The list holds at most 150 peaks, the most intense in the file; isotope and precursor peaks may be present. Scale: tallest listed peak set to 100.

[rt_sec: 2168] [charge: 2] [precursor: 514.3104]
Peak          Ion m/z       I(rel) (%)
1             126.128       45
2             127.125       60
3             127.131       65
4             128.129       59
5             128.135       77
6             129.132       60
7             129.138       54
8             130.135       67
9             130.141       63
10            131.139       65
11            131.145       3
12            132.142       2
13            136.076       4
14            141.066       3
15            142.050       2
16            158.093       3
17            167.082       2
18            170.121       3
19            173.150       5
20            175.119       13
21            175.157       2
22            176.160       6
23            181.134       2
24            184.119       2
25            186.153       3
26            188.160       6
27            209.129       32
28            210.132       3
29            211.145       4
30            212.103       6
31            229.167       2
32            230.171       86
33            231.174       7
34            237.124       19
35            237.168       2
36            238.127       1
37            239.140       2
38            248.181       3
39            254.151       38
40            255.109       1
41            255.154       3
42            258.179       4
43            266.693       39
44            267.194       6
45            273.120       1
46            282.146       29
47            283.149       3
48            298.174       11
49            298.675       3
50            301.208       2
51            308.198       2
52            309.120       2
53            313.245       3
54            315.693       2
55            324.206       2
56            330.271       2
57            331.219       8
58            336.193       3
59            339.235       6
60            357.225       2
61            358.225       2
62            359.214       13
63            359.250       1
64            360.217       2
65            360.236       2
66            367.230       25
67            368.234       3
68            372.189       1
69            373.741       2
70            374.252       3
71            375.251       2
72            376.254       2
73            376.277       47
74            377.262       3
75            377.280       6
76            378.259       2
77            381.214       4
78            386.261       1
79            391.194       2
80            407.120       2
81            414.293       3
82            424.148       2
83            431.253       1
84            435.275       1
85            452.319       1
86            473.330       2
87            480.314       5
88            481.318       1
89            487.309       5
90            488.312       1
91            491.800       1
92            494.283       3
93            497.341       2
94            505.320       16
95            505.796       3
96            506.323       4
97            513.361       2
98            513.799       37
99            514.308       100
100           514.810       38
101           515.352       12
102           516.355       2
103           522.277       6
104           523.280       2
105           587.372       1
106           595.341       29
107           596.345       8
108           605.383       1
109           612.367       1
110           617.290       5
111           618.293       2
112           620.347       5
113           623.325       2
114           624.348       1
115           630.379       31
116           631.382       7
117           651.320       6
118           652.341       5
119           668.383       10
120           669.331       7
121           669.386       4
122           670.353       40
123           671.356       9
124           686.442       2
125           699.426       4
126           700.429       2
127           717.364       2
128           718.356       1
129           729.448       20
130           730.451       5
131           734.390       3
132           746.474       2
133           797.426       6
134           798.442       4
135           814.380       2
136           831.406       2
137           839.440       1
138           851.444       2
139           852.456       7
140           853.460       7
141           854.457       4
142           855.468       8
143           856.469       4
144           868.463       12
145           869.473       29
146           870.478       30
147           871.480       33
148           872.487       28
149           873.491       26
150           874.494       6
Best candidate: [Acetyl]-APAVDRK[TMT6plex]
Conf.: 85%
Modified residues: acetylation on the N-terminus and a TMT 6/10/11-plex tag on K7; Formula: C42[13C]4H79N12[15N]O13; Calculated monoisotopic mass: 1026.6025 Da; Mass error: +3.7 ppm; Intensity explained: 58%; Bond coverage: 3 of 6; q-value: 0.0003; Protein: Alkaline ceramidase 3 (Acer3, Q9D099); Residues the ladder does not order: A1-A3, D5-R6
Assignments: {"514.308": "parent^2", "230.171": "intact tag", "128.135": "reporter", "130.135": "reporter", "131.139": "reporter", "127.131": "reporter", "130.141": "reporter", "129.132": "reporter", "127.125": "reporter", "128.129": "reporter", "129.138": "reporter", "376.277": "y1", "126.128": "reporter", "254.151": "a3", "514.810": "parent^2+i", "630.379": "y3-NH3", "282.146": "b3", "729.448": "y4-NH3", "231.174": "intact tag+i", "631.382": "y3-NH3+i", "377.280": "y1+i", "730.451": "y4-NH3+i", "652.341": "b6", "381.214": "b4", "131.145": "reporter", "255.154": "a3+i", "505.796": "parent-NH3^2", "283.149": "b3+i", "746.474": "y4", "132.142": "reporter+i", "373.741": "y4^2", "624.348": "a6", "359.250": "y1-NH3"}
Apparently also in the isolation window: [TMT6plex]-ALVADSHPESER, 3+, precursor 513.94. Ions: y1 175.119, y3 391.194, b2 414.293, b3 513.361, y5 617.290, b5 699.426

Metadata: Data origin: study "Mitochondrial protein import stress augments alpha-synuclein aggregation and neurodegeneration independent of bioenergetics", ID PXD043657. Sample species: Mus musculus. The sample: material: spinal cord, Triton X-100 insoluble fraction; extract: 0.5% Triton X-100 insoluble fraction. Proteolytic enzyme: trypsin. Instrument: Orbitrap Fusion Lumos.